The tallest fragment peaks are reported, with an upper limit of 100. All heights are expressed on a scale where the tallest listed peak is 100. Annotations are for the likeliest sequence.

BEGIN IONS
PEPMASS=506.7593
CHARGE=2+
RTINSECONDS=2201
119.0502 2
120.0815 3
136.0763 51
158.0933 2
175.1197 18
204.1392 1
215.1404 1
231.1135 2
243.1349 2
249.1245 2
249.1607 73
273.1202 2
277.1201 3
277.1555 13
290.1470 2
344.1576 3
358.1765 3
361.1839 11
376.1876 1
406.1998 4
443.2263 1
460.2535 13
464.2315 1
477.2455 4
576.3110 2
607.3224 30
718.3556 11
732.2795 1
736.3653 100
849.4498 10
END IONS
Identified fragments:
120.0815,immonium F
136.0763,immonium Y
158.0933,y1-NH3
175.1197,y1
215.1404,internal IE-CO
243.1349,internal IE
249.1245,internal EF-CO
249.1607,a2
273.1202,y2-NH3
277.1201,internal EF
277.1555,b2
290.1470,y2
344.1576,y3-NH3
358.1765,internal EFV-H2O
361.1839,y3
376.1876,internal EFV
406.1998,b3
443.2263,y4-NH3
460.2535,y4
607.3224,y5
718.3556,y6-H2O
736.3653,y6
849.4498,y7
Candidate: YIEFVADR
P(correct): 0.99
Modifications: none | Formula: C47H69N11O14 | Share of listed intensity explained: 96% | Bonds covered: 7 of 7 | Order taken from the database: none

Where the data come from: Sample source (organism): Homo sapiens. Ions fragmented via HCD.